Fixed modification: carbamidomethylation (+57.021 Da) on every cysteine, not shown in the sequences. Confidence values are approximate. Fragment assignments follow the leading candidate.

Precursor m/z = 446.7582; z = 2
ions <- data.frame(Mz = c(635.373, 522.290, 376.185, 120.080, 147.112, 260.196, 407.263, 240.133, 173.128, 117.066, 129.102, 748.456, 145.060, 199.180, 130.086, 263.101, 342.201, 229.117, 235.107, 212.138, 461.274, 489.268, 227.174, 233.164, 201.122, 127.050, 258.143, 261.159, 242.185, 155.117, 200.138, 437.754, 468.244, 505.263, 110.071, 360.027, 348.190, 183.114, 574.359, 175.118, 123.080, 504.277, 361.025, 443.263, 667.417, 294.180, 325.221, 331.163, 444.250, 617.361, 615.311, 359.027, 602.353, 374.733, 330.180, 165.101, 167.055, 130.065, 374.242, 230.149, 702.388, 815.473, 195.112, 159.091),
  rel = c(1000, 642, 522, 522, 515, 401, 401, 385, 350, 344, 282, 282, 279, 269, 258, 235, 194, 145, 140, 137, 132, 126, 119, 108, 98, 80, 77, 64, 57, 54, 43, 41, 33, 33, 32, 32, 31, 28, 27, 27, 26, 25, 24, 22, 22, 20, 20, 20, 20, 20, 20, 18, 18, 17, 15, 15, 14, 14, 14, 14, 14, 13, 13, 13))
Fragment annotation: a2 117.066, Imm-F 120.080, b2-H2O 127.050, y1-H2O 129.102, y1-NH3 130.086, b2 145.060, y1 147.112, SL-CO internal 173.128, SL-H2O internal 183.114, LL-CO internal 199.180, SL internal 201.122, LL internal 227.174, LD internal 229.117, a3 230.149, FL-CO internal 233.164, DF-CO internal 235.107, b3-H2O 240.133, y2-H2O 242.185, b3 258.143, y2 260.196, FL internal 261.159, DF internal 263.101, LLD internal 342.201, y6++ 374.733, LDF internal 376.185, y3 407.263, prec-H2O++ 437.754, b5-H2O 468.244, LLDF internal 489.268, y4-H2O 504.277, y4-NH3 505.263, y4 522.290, b6-H2O 615.311, y5-H2O 617.361, y5 635.373, y6 748.456
Top candidate: GSLLDFLK
Probability correct: 99%
Modified residues: none; Chemical formula: C42H69N9O12; Calculated monoisotopic mass: 891.5066 Da; Precursor mass error: -5.3 ppm; Matched intensity: 91%; Bond coverage: 6 of 7; Measured neutral mass: 891.502 Da

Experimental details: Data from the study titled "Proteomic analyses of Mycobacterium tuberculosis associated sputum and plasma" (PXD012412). Species listed for the study: Mycobacterium tuberculosis and Homo sapiens. Digestion was done with trypsin. Run on Q Exactive, fragmented with HCD.